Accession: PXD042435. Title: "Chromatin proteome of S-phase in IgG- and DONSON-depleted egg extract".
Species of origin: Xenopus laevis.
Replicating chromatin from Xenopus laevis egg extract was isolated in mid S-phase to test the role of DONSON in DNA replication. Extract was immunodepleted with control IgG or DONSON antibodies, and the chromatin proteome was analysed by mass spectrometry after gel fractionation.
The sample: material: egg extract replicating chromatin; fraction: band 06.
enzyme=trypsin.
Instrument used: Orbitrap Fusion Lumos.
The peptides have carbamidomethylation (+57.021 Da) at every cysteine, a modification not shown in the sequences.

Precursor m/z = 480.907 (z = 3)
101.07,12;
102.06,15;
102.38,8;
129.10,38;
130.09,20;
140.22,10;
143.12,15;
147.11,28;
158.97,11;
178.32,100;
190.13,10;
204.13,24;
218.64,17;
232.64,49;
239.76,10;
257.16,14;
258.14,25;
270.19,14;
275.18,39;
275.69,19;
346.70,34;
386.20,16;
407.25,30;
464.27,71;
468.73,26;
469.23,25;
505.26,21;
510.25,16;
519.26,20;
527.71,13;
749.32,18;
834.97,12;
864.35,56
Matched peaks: 147.11 [y1 +K]; 505.26 [y4 +TEQ]; 864.35 [y7 +DED]; 270.19 [b2 +RL]; 407.25 [b3 +H]; 204.13 [b3++]; 464.27 [b4 +G]; 232.64 [b4++]; 346.70 [b6++ +ID]; 468.73 [b8++ +ED]; 519.26 [b9++ +T]; 129.10 [y1-H2O]; 130.09 [y1-NH3]; 257.16 [y2-H2O]; 258.14 [y2-NH3]; 386.20 [y3-H2O]; 510.25 [b9-H2O++]; 101.07 [immonium Q]; 102.06 [immonium E]
First choice: RLHGIDEDTEQK, probability 0.99
Molecular formula: C59H97N19O23
Monoisotopic mass: 1439.7005 Da
Intensity explained: 63%
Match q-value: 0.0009
Order not fixed by the main ion series: R1-L2, E7-D8, E10-Q11